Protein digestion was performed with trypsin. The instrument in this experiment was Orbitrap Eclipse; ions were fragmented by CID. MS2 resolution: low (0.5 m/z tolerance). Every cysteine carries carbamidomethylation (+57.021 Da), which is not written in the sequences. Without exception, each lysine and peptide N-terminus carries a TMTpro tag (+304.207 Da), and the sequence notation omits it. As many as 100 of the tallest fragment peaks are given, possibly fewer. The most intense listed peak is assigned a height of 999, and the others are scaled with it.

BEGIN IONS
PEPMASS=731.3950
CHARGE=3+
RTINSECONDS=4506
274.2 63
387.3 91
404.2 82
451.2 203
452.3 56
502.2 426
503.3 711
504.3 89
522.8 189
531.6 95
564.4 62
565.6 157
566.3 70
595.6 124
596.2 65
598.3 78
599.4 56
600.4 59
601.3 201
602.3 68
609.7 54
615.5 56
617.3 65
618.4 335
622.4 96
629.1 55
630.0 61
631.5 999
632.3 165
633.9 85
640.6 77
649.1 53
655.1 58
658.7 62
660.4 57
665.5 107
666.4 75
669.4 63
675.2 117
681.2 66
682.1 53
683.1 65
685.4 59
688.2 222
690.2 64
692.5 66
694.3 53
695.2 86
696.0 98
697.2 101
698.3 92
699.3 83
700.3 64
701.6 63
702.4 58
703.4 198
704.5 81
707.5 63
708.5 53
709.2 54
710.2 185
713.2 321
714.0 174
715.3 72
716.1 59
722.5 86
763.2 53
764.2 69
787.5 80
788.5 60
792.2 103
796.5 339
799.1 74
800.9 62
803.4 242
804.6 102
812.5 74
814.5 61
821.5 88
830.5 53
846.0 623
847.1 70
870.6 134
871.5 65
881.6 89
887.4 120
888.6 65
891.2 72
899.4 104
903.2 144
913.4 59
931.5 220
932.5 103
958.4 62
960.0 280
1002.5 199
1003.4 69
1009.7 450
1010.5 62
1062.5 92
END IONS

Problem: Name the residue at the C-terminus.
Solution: Arginine, i.e. R.

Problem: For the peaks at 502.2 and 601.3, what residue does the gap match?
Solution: A residue mass of 99.1, that of valine (V), matches the observed gap of 99.1.

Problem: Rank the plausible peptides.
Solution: VVPPDSYQAQAMVDIVR [99%]

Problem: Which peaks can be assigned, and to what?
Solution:
| m/z | ion |
|---|---|
| 274.2 | y2 |
| 387.3 | y3 |
| 404.2 | b1 |
| 502.2 | y4 |
| 503.3 | b2 |
| 504.3 | b2 iso1 |
| 600.4 | b3 |
| 601.3 | y5 |
| 602.3 | y5 iso1 |
| 622.4 | b9-H2O^2+ |
| 631.5 | b9^2+ |
| 715.3 | y6-NH3 |
| 787.5 | b12-H2O^2+ |
| 796.5 | b12^2+ |
| 803.4 | y7 |
| 804.6 | y7 iso1 |
| 812.5 | b5 |
| 846.0 | b13^2+ |
| 899.4 | b6 |
| 931.5 | y8 |
| 932.5 | y8 iso1 |
| 960.0 | b15^2+ |
| 1002.5 | y9 |
| 1003.4 | y9 iso1 |
| 1009.7 | b16^2+ |
| 1062.5 | b7 |